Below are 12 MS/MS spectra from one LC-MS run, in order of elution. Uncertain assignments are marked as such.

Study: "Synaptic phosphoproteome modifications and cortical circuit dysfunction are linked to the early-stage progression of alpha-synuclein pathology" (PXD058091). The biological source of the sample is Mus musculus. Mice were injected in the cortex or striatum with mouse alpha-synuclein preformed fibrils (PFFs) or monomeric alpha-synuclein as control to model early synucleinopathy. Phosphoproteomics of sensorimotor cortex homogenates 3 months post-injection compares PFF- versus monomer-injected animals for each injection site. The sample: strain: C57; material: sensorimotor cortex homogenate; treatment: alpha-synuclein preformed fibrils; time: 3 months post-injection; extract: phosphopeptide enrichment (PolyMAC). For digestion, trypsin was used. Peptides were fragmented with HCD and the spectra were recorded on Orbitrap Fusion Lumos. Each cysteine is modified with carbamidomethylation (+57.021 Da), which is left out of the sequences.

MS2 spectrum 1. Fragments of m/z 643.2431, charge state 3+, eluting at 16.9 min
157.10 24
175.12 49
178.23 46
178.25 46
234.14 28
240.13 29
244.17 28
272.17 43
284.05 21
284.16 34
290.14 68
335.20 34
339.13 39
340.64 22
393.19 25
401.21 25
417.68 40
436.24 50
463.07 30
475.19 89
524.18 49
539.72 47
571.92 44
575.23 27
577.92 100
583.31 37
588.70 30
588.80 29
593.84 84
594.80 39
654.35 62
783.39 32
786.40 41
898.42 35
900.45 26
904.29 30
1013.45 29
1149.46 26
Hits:
  RTHS[Phospho]DAS[Phospho]DDEAFTTSK, 70%
  RT[Phospho]HSDAS[Phospho]DDEAFTTSK, 25%
Matched peaks for the first candidate: 234.14 -> y2; 335.20 -> y3; 436.24 -> y4; 583.31 -> y5; 654.35 -> y6; 783.39 -> y7; 898.42 -> y8; 1013.45 -> y9; 339.13 -> b5++; 290.14 -> b5-H3PO4++; 524.18 -> b9-H3PO4++; 588.70 -> b10-H3PO4++

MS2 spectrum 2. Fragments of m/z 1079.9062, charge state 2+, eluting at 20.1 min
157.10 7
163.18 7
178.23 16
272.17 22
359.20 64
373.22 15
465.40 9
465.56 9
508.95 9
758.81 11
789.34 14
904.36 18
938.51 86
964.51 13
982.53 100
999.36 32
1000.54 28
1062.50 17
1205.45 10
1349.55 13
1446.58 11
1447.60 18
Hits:
  GSEGSQS[Phospho]PGSSVDDAEDDPSR, 65%
  GSEGS[Phospho]QSPGSSVDDAEDDPSR, 10%
  GS[Phospho]EGSQSPGSSVDDAEDDPSR, 5%
Matched peaks for the first candidate: 359.20 -> y3; 789.34 -> y7; 904.36 -> y8; 1349.55 -> y13; 1446.58 -> y14; 999.36 -> y19-NH3++

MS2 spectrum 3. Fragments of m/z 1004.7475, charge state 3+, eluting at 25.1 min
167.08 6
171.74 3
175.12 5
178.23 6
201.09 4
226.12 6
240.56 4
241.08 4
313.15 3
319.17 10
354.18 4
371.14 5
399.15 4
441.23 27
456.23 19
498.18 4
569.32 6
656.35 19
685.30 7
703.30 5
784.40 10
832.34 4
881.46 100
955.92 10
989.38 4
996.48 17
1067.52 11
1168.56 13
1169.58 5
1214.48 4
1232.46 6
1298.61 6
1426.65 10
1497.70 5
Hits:
  EMQDKAES[Phospho]ESDGQAEETADPQSLHSGR, 55%
  EMQDKAESES[Phospho]DGQAEETADPQSLHSGR, 45%
Matched peaks for the first candidate: 175.12 -> y1; 319.17 -> y3; 456.23 -> y4; 569.32 -> y5; 656.35 -> y6; 784.40 -> y7; 881.46 -> y8; 441.23 -> y8++; 996.48 -> y9; 1067.52 -> y10; 1168.56 -> y11; 1426.65 -> y13; 1497.70 -> y14; 703.30 -> b6; 832.34 -> b7; 371.14 -> b3-H2O; 685.30 -> b6-H2O; 1232.46 -> b11-H3PO4; 201.09 -> int AE; 226.12 -> int PQ; 313.15 -> int PQS

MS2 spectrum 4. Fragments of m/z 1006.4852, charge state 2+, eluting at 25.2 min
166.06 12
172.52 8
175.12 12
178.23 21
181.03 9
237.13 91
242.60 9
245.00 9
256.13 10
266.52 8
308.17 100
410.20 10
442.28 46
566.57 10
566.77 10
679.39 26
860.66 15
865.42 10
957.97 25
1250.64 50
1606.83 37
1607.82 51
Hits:
  VHAPSATPSTSAQPAS[Phospho]PVAR, 90%
Cleavages seen: 4 of 19
Matched peaks: 175.12 -> y1; 442.28 -> y4; 237.13 -> b2; 308.17 -> b3; 679.39 -> y7-H3PO4; 1250.64 -> y13-H3PO4; 1606.83 -> y17-H3PO4; 256.13 -> int APS; 1607.82 -> y17-H3PO4 isotope

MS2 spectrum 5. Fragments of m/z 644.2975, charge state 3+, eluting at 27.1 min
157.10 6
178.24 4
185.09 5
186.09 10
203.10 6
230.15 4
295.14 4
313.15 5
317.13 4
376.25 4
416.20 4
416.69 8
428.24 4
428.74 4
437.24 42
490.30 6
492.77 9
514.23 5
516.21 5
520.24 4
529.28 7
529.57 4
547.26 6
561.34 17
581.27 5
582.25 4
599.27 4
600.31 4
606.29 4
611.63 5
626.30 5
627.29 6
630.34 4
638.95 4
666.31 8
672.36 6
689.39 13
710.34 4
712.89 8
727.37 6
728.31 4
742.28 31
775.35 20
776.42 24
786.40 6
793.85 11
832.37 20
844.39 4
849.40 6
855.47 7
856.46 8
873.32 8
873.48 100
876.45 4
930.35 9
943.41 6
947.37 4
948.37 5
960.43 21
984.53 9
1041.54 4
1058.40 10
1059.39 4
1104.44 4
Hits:
  KS[Phospho]MSLDMGQPSQANTKK, 55%
  KSMS[Phospho]LDMGQPSQANTKK, 45%
Matched peaks for the first candidate: 376.25 -> y3; 490.30 -> y4; 561.34 -> y5; 689.39 -> y6; 776.42 -> y7; 873.48 -> y8; 437.24 -> y8++; 742.28 -> b6; 873.32 -> b7; 930.35 -> b8; 1058.40 -> b9; 672.36 -> y6-NH3; 855.47 -> y8-H2O; 856.46 -> y8-NH3; 428.24 -> y8-H2O++; 1041.54 -> y10-NH3; 416.20 -> b4-H3PO4; 529.28 -> b5-H3PO4; 775.35 -> b7-H3PO4; 832.37 -> b8-H3PO4; 416.69 -> b8-H3PO4++; 960.43 -> b9-H3PO4; 611.63 -> p-H3PO4+++; 157.10 -> int PS-CO; 185.09 -> int PS; 186.09 -> int GQ; 230.15 -> int TK; 295.14 -> int QPS-H2O; 313.15 -> int QPS; 317.13 -> int MGQ; 599.27 -> int PSQANT

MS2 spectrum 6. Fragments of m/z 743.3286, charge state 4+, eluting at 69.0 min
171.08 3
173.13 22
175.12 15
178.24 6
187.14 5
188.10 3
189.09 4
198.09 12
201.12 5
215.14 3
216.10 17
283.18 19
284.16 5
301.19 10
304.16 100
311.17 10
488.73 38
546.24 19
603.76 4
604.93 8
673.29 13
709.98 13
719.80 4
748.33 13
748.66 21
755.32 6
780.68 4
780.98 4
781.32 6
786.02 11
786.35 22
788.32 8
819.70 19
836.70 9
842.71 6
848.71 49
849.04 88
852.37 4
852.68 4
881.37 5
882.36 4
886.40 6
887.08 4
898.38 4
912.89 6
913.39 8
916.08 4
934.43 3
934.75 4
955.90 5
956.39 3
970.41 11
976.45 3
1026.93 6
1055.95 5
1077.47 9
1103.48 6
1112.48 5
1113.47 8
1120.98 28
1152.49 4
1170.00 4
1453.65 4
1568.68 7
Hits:
  AGSISTLDSLDFARYS[Phospho]DDGNRETDER, 60%
  AGSISTLDSLDFARY[Phospho]SDDGNRETDER, 35%
Matched peaks for the first candidate: 175.12 -> y1; 304.16 -> y2; 976.45 -> y8; 488.73 -> y8++; 546.24 -> y9++; 603.76 -> y10++; 882.36 -> y14++; 955.90 -> y15++; 1113.47 -> y18++; 780.98 -> y19+++; 852.37 -> y21+++; 881.37 -> y22+++; 216.10 -> b3; 719.80 -> y12-H3PO4++; 198.09 -> b3-H2O; 311.17 -> b4-H2O; 1152.49 -> b21-H2O++; 188.10 -> a3; 781.32 -> y19+++ isotope

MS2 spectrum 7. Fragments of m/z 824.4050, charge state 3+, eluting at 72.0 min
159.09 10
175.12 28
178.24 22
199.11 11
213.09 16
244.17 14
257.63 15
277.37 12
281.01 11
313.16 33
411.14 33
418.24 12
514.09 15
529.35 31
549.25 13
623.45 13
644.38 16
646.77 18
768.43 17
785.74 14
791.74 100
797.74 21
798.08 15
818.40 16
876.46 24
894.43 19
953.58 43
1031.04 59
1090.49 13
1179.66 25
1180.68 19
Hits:
  SRS[Phospho]PPDRDATEPEPLVDQLIR, 85%
Cleavages seen: 7 of 20
Matched peaks: 175.12 -> y1; 529.35 -> y4; 644.38 -> y5; 953.58 -> y8; 1179.66 -> y10; 876.46 -> y15++; 1031.04 -> y18++; 411.14 -> b3; 646.77 -> b11++; 313.16 -> b3-H3PO4; 791.74 -> p-H3PO4+++; 818.40 -> p-H2O+++; 213.09 -> int PD

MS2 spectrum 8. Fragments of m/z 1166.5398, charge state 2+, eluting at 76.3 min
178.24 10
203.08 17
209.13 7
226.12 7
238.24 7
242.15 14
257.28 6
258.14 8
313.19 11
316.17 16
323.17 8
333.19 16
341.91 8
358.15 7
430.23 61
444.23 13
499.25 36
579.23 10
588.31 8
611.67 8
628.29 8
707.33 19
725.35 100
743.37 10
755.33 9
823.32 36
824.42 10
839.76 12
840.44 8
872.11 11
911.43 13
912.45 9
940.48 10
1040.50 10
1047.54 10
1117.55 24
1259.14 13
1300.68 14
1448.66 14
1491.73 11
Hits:
  MAIQVDKFNFESVPES[Phospho]PGEK, 90%
Cleavages seen: 6 of 19
Matched peaks: 430.23 -> y4; 823.32 -> y7; 203.08 -> b2; 316.17 -> b3; 444.23 -> b4; 1047.54 -> b9; 258.14 -> y2-H2O; 499.25 -> y5-H3PO4; 628.29 -> y6-H3PO4; 725.35 -> y7-H3PO4; 824.42 -> y8-H3PO4; 1040.50 -> y10-H3PO4; 1448.66 -> y13-H3PO4; 1491.73 -> b13-H2O; 1117.55 -> p-H3PO4++; 242.15 -> int IQ

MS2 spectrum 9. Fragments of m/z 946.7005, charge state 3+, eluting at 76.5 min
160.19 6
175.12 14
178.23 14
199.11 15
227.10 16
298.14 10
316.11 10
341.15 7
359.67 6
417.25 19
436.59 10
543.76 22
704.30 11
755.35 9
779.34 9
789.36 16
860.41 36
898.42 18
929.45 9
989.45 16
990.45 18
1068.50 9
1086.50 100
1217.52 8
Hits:
  [Gln->pyro-Glu]-QSMS[Phospho]SQS[Phospho]LDKAAEDMPEAEQDLER, 15%
  [Gln->pyro-Glu]-QSMSS[Phospho]QS[Phospho]LDKAAEDMPEAEQDLER, 15%
  [Gln->pyro-Glu]-QS[Phospho]MSSQS[Phospho]LDKAAEDMPEAEQDLER, 15%
  [Gln->pyro-Glu]-QSMS[Phospho]S[Phospho]QSLDKAAEDMPEAEQDLER, 15%
Matched peaks for the first candidate: 175.12 -> y1; 417.25 -> y3; 789.36 -> y6; 860.41 -> y7; 989.45 -> y8; 1086.50 -> y9; 543.76 -> y9++; 1217.52 -> y10; 1068.50 -> y9-H2O; 199.11 -> int PE-CO; 227.10 -> int PE; 316.11 -> int AED; 990.45 -> y8 isotope

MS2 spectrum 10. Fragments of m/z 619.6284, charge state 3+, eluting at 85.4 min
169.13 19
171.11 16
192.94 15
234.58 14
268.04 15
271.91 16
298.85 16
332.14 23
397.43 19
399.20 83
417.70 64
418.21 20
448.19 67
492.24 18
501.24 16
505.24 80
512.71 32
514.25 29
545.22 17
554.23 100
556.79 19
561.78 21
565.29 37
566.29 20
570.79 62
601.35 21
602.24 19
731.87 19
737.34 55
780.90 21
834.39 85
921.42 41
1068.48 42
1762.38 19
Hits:
  TPVS[Phospho]PVKFSPGDFWGR, 85%
Cleavages seen: 6 of 15
Matched peaks: 418.21 -> y3; 565.29 -> y4; 737.34 -> y6; 834.39 -> y7; 417.70 -> y7++; 921.42 -> y8; 1068.48 -> y9; 780.90 -> y14-H3PO4++; 171.11 -> a2

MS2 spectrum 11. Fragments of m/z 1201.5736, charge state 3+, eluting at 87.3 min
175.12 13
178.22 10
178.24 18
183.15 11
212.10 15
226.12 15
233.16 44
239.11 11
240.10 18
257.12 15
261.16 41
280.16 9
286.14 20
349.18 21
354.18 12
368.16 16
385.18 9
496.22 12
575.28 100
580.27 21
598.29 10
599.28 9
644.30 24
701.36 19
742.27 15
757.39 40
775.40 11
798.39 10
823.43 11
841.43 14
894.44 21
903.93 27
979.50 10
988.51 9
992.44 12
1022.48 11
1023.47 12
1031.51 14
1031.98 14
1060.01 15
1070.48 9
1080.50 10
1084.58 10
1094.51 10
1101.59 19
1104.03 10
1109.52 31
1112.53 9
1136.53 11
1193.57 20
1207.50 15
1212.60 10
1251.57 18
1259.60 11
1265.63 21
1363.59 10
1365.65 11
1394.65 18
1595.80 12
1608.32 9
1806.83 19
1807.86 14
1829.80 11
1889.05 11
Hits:
  LFLGDQTVNLPTSGPGTPDSIEGVSQHLS[Phospho]PESSR, 90%
Cleavages seen: 12 of 33
Matched peaks: 175.12 -> y1; 349.18 -> y3; 575.28 -> y5; 742.27 -> y6; 992.44 -> y8; 1207.50 -> y10; 1363.59 -> y12; 1080.50 -> y20++; 1251.57 -> y24++; 261.16 -> b2; 775.40 -> b7; 988.51 -> b9; 1101.59 -> b10; 644.30 -> y6-H3PO4; 894.44 -> y8-H3PO4; 1022.48 -> y9-H3PO4; 1109.52 -> y10-H3PO4; 1265.63 -> y12-H3PO4; 1394.65 -> y13-H3PO4; 1806.83 -> y17-H3PO4; 903.93 -> y17-H3PO4++; 1031.51 -> y20-H3PO4++; 1060.01 -> y21-H3PO4++; 757.39 -> b7-H2O; 1084.58 -> b10-NH3; 1365.65 -> b27-H2O++; 233.16 -> a2; 212.10 -> int GPG; 286.14 -> int LGD

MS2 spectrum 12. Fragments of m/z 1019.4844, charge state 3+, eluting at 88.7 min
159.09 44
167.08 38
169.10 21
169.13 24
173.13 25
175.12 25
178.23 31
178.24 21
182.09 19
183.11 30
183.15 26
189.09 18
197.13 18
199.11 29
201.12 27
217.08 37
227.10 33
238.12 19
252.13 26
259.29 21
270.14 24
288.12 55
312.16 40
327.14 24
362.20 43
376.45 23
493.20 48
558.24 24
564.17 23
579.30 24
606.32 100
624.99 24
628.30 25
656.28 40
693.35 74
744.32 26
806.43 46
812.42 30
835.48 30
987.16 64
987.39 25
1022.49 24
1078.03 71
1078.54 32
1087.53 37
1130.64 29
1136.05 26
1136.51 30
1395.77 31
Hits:
  ISEASWLPEEHYSSS[Phospho]PEKILSPFSQK, 20%
  ISEASWLPEEHYSS[Phospho]SPEKILSPFSQK, 10%
  ISEASWLPEEHYS[Phospho]SSPEKILSPFSQK, 10%
  ISEAS[Phospho]WLPEEHYSSSPEKILSPFSQK, 5%
Matched peaks for the first candidate: 362.20 -> y3; 606.32 -> y5; 693.35 -> y6; 806.43 -> y7; 1022.49 -> y17++; 201.12 -> b2; 183.11 -> b2-H2O; 312.16 -> b3-H2O; 173.13 -> a2; 288.12 -> int SEA; 493.20 -> int PEEH; 159.09 -> imm W